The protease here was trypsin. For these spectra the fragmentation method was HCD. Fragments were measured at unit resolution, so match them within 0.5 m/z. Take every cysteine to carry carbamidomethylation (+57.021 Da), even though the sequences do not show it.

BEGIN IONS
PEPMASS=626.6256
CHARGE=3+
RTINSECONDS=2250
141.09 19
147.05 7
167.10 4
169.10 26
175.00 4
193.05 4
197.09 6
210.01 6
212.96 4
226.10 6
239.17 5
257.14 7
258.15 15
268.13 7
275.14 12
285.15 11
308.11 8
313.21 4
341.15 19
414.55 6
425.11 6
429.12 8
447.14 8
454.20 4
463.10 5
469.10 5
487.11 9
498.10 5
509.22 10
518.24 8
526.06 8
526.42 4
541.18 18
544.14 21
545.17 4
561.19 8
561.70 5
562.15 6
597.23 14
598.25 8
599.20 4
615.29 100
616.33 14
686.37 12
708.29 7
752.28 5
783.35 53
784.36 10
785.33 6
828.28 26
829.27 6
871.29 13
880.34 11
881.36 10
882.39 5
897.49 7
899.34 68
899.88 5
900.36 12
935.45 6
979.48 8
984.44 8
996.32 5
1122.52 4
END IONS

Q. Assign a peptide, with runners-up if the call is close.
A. FHPDTDDAPVPAPAGDQK
Match probability: 99%

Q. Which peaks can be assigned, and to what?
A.
147.05 y1
258.15 y2-17
275.14 y2
285.15 b2
308.11 y6^2+
429.12 y4-18
447.14 y4
518.24 y5
526.06 y11^2+
597.23 b11^2+ or y6-18
615.29 y6
616.33 y6 isotope
686.37 y7
783.35 y8
784.36 y8 isotope
828.28 b7
829.27 b7 isotope
899.34 b8
979.48 y10
996.32 b9